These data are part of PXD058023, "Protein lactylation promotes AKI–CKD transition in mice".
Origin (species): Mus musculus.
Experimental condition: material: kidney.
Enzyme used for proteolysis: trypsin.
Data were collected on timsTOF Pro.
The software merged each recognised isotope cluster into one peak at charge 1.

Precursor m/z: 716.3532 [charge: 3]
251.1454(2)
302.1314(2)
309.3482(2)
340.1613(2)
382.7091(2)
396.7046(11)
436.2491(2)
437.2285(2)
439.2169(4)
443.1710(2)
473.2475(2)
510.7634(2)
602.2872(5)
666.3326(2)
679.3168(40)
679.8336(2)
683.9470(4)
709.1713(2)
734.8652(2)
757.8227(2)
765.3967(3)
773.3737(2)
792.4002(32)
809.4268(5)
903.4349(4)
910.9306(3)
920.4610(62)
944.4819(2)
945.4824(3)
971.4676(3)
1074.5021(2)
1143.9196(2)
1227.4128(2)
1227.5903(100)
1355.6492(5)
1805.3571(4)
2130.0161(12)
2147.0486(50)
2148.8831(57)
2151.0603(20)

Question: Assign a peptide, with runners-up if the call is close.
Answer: IHNAENIQPGEQK(+86.04)YEYK (90%)

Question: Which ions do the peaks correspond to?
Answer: y3 439.22 | y4 602.29 | y6 944.48 | y9 1227.59 | y10 1355.65 | y11²⁺ 734.87 | b2 251.15 | b6 679.32 | b6²⁺ 340.16 | b7 792.40 | b7²⁺ 396.70 | b8 920.46 | b12²⁺ 666.33 | b13²⁺ 773.37 | b8-NH3 903.43 | b15-NH3²⁺ 910.93 | parent 2147.05

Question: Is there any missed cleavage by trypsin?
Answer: There are none.

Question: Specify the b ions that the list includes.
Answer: b2, b6, b7, b8, b12 and b13.

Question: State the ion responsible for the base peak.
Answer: The peak at m/z 1227.5903 comes from y9, that is, the last 9 residues (PGEQKYEYK), charge 1+.

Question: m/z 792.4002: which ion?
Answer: m/z 792.4002 is labelled b7, which refers to the first 7 residues (IHNAENI), charge 1+.